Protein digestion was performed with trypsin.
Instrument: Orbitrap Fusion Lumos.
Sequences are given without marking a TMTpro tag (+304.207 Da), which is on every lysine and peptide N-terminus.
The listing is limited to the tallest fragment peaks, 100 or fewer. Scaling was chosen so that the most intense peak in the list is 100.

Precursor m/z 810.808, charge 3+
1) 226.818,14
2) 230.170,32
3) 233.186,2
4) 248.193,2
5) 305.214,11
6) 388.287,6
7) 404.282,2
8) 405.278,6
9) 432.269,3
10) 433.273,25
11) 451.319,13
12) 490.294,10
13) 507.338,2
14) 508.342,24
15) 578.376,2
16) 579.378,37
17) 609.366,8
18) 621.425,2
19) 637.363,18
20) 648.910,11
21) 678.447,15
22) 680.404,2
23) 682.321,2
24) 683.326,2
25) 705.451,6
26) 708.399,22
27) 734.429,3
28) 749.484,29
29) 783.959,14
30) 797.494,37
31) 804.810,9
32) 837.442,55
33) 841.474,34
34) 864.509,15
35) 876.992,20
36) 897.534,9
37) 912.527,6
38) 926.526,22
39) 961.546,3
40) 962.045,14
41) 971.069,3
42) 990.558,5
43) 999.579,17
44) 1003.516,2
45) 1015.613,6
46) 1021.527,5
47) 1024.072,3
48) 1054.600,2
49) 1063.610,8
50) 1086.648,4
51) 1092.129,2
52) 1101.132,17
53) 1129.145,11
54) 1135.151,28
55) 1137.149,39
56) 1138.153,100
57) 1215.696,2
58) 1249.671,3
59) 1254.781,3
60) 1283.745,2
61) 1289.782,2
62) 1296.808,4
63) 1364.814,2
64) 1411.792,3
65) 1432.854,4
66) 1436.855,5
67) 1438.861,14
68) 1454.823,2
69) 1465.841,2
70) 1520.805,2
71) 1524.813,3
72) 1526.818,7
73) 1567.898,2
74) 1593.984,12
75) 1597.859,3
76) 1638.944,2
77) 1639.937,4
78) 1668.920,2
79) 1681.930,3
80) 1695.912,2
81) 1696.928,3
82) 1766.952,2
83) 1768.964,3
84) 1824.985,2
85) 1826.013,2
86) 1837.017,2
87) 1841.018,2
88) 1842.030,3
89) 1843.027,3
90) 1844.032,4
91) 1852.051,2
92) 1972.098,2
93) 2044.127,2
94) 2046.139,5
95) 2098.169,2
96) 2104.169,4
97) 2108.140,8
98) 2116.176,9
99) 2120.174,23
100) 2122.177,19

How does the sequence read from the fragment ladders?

The precursor is at m/z 810.808, its charge is 3+, and its neutral mass is 2429.402 Da.

y ladder from the C-terminus, baseline water + proton = 19.018:
y1 451.319: +432.301 = K(+304.21)
y2 508.342: +57.023 = G
y3 579.378: +71.036 = A
y4 678.447: +99.069 = V
y5 749.484: +71.037 = A
y6 864.509: +115.025 = D
y7 1296.808: +432.299 = K(+304.21)
y 1593.984: +297.176 = an unresolved gap
Between the last y ion and the whole peptide (MH+): 836.43 = an unresolved gap

b series from the N-terminal end, starting value H+ (1.007):
b1 433.273: +432.266 = Q with the terminal +304.21
b2 490.294: +57.021 = G
b3 637.363: +147.069 = F
b4 708.399: +71.036 = A
b5 837.442: +129.043 = E
b7 1021.527: +184.085 = possibly P + S (order not shown)
b 1681.930: +660.403 = an unresolved gap
b 1852.051: +170.121 = possibly A + V, or G + L/I (order not shown)
The gap from the last b ion to the whole peptide (MH+, less water) is 560.35, which corresponds to possibly K(+304.21) + Q (order not shown)

Joining the ladders at b 1021.527 and y 1296.808: 113.08 = L/I

Putting the steps together: QGFAE(184.085 Da)LKDAVAGK. This is not a full sequence. Read L as L or I.

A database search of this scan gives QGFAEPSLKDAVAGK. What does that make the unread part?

184.085: PS, 184.085 by calculation
Whole peptide: calculated 2429.410 Da, measured 2429.402.

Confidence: 99%
Annotated peaks: cleaved tag = 305.214 | a1 = 405.278 | b1 = 433.273 | y1 = 451.319 | b2 = 490.294 | y2 = 508.342 | y3 = 579.378 | a3 = 609.366 | b3 = 637.363 | y7^2 = 648.910 | y4 = 678.447 | a4 = 680.404 | y8^2 = 705.451 | b4 = 708.399 | y5 = 749.484 | b9^2 = 783.959 | y10^2 = 797.494 | precursor-18^3 = 804.810 | b5 = 837.442 | b10^2 = 841.474 | y6 = 864.509 | b11^2 = 876.992 | y12^2 = 897.534 | b12^2 = 926.526 | b13^2 = 962.045 | y13^2 = 971.069 | b14^2 = 990.558 | y14^2 = 999.579 | b7-18 = 1003.516 | b7 = 1021.527 | y7 = 1296.808 | y10 = 1593.984 | b10 = 1681.930 | b12 = 1852.051